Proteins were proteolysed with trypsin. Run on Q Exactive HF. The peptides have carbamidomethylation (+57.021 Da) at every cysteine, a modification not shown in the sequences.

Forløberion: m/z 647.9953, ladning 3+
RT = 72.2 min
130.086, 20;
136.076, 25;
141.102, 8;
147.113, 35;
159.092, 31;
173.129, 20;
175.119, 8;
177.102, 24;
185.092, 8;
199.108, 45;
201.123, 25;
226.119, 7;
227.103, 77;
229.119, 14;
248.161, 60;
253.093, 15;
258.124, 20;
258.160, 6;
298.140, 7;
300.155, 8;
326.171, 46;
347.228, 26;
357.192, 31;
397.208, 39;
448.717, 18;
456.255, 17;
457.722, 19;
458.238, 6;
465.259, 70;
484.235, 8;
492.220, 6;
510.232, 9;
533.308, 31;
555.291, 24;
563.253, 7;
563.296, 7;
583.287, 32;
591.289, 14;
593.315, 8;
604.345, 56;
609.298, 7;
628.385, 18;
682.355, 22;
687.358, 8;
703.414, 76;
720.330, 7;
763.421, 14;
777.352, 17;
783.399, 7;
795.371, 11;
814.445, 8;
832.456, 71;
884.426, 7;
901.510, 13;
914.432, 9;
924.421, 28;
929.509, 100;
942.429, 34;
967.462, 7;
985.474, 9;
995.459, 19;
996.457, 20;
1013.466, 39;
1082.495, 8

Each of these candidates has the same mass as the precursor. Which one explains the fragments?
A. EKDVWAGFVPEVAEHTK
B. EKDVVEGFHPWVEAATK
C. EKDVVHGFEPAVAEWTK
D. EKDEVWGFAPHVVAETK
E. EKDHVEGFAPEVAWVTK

E.

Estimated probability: 99%
Identified fragments:
147.113	y(1)
248.161	y(2)
347.228	y(3)
533.308	y(4)
604.345	y(5)
703.414	y(6)
832.456	y(7)
929.509	y(8)
465.259	y(8)²⁺
510.232	b(4)
609.298	b(5)
795.371	b(7)
942.429	b(8)
1013.466	b(9)
130.086	y(1)-NH3
814.445	y(7)-H2O
456.255	y(8)-H2O²⁺
492.220	b(4)-H2O
591.289	b(5)-H2O
720.330	b(6)-H2O
777.352	b(7)-H2O
924.421	b(8)-H2O
995.459	b(9)-H2O
914.432	a(8)
985.474	a(9)
173.129	VT-CO internal
199.108	PE-CO internal
201.123	VT internal
227.103	PE internal
229.119	VE internal
253.093	DH internal
258.124	AW internal
298.140	APE internal
300.155	EVA internal
326.171	PEV internal
357.192	VAW internal
397.208	APEV internal
458.238	AWVT internal
583.287	PEVAW internal
682.355	PEVAWV internal
159.092	immonium W
996.457	b(9)-H2O iso1